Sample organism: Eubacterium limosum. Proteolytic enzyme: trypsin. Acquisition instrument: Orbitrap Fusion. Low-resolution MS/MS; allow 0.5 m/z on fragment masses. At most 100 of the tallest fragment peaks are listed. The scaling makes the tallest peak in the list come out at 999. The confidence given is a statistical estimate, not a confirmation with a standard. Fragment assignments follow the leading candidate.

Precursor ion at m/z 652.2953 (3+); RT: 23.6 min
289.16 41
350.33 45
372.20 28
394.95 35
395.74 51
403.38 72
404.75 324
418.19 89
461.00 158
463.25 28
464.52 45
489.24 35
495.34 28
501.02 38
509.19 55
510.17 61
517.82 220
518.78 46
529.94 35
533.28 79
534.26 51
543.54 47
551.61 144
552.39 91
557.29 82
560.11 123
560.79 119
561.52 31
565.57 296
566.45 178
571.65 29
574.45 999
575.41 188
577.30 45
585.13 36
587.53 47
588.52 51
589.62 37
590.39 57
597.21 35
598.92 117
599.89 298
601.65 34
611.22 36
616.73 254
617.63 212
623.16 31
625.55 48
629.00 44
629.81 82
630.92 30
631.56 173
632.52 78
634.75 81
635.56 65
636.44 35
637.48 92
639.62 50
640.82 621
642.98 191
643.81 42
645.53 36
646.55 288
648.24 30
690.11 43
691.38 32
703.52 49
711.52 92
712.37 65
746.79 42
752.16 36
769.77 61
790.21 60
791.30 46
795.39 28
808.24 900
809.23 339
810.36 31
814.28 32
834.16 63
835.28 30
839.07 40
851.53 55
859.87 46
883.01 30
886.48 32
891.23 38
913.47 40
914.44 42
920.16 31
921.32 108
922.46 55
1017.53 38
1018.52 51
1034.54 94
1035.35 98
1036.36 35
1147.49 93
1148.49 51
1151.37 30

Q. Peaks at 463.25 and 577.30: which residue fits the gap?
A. Subtraction gives 114.05, which matches the residue mass of asparagine (N) (114.04).

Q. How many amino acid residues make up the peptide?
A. A total of 16 residues.

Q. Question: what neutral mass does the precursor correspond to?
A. The value is 1953.864 Da, the product of (m/z − 1.00728) and 3.

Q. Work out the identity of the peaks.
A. 574.45 b10++, 808.24 y6, 809.23 y6 isotope, 404.75 y6++, 646.55 p-H2O+++, 517.82 b9++, 461.00 b8++ or y7++, 921.32 y7, 1035.35 y8, 1034.54 b9, 1147.49 b10, 418.19 y3, 533.28 y4, 790.21 y6-H2O, 922.46 y7 isotope, 1148.49 b10 isotope, 859.87 y14++, 577.30 b5, 746.79 y12++, 289.16 y2, 1036.36 y8 isotope, 691.38 b6, 648.24 y5, 463.25 b4

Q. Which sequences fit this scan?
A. VHIINNNDNIC[+57.0215]DDENR [99%]

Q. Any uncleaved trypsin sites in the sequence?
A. Zero.

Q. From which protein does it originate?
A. Glycosyltransferase 2-like domain-containing protein (B2M23_07260, A0AAC9QTD7), residues 118 to 133.

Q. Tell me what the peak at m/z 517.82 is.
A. mz=517.82; ion=b9++; description=the first 9 residues (VHIINNNDN), charge 2+

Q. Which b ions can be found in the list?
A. b4, b5, b6, b9 and b10.